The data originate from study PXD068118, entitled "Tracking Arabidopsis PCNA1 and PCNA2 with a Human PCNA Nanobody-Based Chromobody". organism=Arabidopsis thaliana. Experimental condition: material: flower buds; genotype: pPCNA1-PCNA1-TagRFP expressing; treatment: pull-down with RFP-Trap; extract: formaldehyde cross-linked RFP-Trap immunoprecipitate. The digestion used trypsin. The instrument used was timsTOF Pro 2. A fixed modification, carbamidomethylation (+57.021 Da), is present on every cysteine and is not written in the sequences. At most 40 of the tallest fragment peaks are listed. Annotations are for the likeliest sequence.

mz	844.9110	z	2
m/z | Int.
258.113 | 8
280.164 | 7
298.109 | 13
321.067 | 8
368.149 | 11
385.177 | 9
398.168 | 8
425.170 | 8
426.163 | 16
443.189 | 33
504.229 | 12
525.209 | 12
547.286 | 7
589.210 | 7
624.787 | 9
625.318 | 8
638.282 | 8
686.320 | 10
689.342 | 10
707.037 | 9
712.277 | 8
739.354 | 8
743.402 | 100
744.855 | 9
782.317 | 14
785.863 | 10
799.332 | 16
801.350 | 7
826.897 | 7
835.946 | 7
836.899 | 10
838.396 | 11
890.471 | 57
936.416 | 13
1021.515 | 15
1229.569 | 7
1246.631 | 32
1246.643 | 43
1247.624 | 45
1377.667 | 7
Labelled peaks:
425.170: b4-H2O
426.163: b4-NH3
443.189: b4
504.229: int PQMF
547.286: y5
743.402: y7
782.317: b7-NH3
799.332: b7
890.471: y8
1021.515: y9
1246.631: y11
1247.624: y11 M+1
Rank 1: ANQEPQMFPVTVGDR
Estimated confidence: 0.90
Modified residues: none
Theoretical neutral mass: 1687.7988 Da
Mass error: +5.1 ppm
Intensity explained: 56%
Bond coverage: 5 of 14